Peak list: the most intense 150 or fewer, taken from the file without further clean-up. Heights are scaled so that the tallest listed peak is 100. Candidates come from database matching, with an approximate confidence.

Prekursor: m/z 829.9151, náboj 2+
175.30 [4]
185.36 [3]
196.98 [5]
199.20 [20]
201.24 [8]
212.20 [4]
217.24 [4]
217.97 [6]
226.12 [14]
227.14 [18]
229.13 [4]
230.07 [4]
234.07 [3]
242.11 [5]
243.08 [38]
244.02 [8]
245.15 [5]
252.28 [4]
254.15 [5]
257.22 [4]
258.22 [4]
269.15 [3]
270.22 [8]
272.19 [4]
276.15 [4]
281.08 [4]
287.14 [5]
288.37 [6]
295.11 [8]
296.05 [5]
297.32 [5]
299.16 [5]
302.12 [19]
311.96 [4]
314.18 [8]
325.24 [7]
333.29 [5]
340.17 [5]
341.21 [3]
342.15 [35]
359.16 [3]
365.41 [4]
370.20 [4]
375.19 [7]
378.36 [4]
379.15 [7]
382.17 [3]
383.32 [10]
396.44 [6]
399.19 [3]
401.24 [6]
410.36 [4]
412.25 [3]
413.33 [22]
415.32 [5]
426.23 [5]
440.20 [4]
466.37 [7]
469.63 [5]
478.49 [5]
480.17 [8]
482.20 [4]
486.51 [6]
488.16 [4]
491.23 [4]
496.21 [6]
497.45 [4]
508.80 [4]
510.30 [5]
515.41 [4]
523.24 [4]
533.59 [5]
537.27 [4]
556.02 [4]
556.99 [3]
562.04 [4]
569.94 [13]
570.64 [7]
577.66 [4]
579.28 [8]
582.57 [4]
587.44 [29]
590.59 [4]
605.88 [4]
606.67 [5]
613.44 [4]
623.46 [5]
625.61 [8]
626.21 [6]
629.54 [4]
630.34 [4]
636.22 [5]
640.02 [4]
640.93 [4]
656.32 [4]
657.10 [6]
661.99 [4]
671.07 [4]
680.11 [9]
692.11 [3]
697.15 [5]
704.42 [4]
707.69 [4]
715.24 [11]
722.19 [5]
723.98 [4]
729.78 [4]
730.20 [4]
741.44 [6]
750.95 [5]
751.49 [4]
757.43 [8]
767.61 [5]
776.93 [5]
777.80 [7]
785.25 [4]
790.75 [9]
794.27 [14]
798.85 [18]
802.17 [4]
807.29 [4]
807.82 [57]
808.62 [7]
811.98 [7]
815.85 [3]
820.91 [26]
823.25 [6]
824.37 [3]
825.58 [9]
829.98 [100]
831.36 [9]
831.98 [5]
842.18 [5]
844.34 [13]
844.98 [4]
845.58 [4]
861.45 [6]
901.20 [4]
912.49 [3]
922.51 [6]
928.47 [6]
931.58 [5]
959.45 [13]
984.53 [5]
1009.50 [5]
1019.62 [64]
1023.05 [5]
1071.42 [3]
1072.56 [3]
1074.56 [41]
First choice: LLSSIADDEQPDSIR (prob. 99%)
Elemental formula: C69H115N19O28
Theoretical neutral mass: 1657.8159 Da
Source protein: tRNA-specific adenosine deaminase 1 (Adat1, Q9JHI2)
Residues: 440-454
Order taken from the database: I5-A6, P11-D12, S13-R15
Labelled peaks: {"375.19": "y3", "587.44": "y5", "715.24": "y6", "844.34": "y7", "959.45": "y8", "480.17": "y8^2", "1074.56": "y9", "227.14": "b2", "314.18": "b3", "401.24": "b4", "270.22": "y2-18", "496.21": "b5-18", "199.20": "a2", "820.91": "precursor-18^2"}

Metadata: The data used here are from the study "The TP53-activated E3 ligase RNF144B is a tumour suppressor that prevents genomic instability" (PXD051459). The analysed material came from Mus musculus. Sample details: material: oncogene-expressing (E1A, HRas G12V) mouse embryonic fibroblasts; genotype: control shRNA (Renilla); medium: DMEM with 10% FBS. enzyme=trypsin. Tandem mass spectra were obtained on Orbitrap Eclipse by means of HCD fragmentation. The fragment scans are low resolution (about ±0.5 m/z).